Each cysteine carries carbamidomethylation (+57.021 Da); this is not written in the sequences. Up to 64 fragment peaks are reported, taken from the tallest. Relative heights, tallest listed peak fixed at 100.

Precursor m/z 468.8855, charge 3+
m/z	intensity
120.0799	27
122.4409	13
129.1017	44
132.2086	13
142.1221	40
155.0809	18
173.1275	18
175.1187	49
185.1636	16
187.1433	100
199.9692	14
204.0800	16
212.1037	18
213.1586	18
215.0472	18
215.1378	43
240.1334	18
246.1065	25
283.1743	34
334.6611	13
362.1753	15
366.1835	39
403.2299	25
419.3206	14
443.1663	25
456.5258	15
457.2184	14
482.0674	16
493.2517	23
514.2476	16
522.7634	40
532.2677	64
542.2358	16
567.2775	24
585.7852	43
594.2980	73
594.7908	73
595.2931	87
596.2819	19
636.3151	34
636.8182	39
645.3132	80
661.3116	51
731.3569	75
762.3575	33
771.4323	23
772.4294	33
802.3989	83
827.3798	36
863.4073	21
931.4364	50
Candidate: ACGPGVTTEEIDR
Certainty: firm, 99%
PTMs: only the fixed ones
Chemical formula: C56H93N17O23S
Calculated mass: 1403.6351 Da
Matched intensity: 17%
Bonds covered: 7 of 12
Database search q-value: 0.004
Measured neutral mass: 1403.635 Da
Ions assigned:
y1+ 175.1187
a2+ 204.0800
y3+ 403.2299
b5+ 443.1663
y4+ 532.2677
b6+ 542.2358
y5+ 661.3116
y6+ 762.3575
y7+ 863.4073

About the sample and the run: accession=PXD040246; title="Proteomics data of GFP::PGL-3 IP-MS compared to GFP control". Species sampled: Caenorhabditis elegans. Immunoprecipitation-mass spectrometry was used to identify protein components of PGL granules in heat-stressed Caenorhabditis elegans embryos. GFP::PGL-3 was pulled down with GFP-Trap beads from extracts of embryos grown at 26 °C and compared with a GFP-only control pull-down. Sample details: material: embryos; treatment: heat stress (26 °C); extract: GFP-Trap immunoprecipitation. Cleaved with trypsin. Which instrument and fragmentation? Orbitrap Exploris 480 and HCD.